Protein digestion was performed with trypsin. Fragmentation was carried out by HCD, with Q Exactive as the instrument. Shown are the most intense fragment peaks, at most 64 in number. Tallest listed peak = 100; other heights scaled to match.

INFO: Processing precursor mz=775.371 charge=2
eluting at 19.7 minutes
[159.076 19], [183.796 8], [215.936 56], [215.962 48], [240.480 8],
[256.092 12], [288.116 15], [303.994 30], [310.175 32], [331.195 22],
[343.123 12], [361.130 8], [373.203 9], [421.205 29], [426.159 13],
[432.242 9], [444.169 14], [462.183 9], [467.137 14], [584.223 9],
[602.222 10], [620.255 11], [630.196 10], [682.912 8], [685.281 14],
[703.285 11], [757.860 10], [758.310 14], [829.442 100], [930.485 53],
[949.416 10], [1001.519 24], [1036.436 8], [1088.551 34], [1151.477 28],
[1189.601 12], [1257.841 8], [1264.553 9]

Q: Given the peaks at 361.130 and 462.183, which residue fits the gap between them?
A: That is a gap of 101.053, so it matches threonine (T) (residue mass 101.048).

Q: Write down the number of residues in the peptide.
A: 17 residues long.

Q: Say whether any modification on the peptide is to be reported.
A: No, nothing to report.

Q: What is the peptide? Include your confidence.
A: ASDSTSATPAAASTPSK
P(correct): 99%

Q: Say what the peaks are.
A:
331.195  y(3) +PSK
432.242  y(4) +T
829.442  y(9)
930.485  y(10) +T
1001.519  y(11) +A
1088.551  y(12) +S
1189.601  y(13) +T
159.076  b(2) +AS
361.130  b(4) +DS
462.183  b(5) +T
620.255  b(7) +SA
256.092  b(3)-H2O
343.123  b(4)-H2O
444.169  b(5)-H2O
703.285  b(8)-H2O
Probable co-eluting peptide: SAEIDSDDTGGSAAQK/2 at m/z 776.34, with b(3) 288.116, y(10) 949.416, y(12) 1151.477, y(13) 1264.553